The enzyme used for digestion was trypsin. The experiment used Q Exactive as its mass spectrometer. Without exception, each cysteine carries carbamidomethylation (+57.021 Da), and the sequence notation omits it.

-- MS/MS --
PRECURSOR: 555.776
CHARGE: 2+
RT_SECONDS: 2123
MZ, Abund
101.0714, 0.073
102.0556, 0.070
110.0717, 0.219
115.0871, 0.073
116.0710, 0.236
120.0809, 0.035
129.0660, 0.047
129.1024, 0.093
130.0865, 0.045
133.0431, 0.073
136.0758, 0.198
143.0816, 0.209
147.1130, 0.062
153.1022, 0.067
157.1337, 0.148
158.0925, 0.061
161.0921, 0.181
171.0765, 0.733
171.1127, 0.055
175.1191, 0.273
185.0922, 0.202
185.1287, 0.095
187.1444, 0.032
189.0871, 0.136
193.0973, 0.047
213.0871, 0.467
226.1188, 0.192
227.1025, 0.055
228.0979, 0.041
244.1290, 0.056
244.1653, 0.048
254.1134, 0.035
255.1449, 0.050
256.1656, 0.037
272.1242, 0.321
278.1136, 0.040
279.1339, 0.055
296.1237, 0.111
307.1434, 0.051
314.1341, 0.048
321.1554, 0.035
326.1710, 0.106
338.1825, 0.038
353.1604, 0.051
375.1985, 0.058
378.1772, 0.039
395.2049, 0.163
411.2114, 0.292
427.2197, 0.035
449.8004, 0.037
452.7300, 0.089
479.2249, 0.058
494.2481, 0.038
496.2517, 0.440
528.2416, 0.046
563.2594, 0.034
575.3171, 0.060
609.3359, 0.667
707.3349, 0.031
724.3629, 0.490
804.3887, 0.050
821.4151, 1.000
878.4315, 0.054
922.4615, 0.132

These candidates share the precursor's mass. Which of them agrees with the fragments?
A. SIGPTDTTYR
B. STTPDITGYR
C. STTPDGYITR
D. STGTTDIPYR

Candidate B: STTPDITGYR. Tally of matched b and y ions: 2 for A, 10 for B, 7 for C and 4 for D.

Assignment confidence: confident, 99%
Peak annotations:
ion	m/z
y1	175.1191
y2	338.1825
y3	395.2049
y4	496.2517
y5	609.3359
y6	724.3629
y7	821.4151
y7 2+	411.2114
y8	922.4615
b2	189.0871
y1-NH3	158.0925
y2-NH3	321.1554
y3-NH3	378.1772
y4-NH3	479.2249
y6-NH3	707.3349
y7-NH3	804.3887
y8-H2O 2+	452.7300
b2-H2O	171.0765
b3-H2O	272.1242
a2	161.0921
internal PD-CO	185.0922
internal PD	213.0871
internal TPD-H2O	296.1237
internal TPD	314.1341
internal PDI	326.1710
internal TPDI	427.2197
imm(Y)	136.0758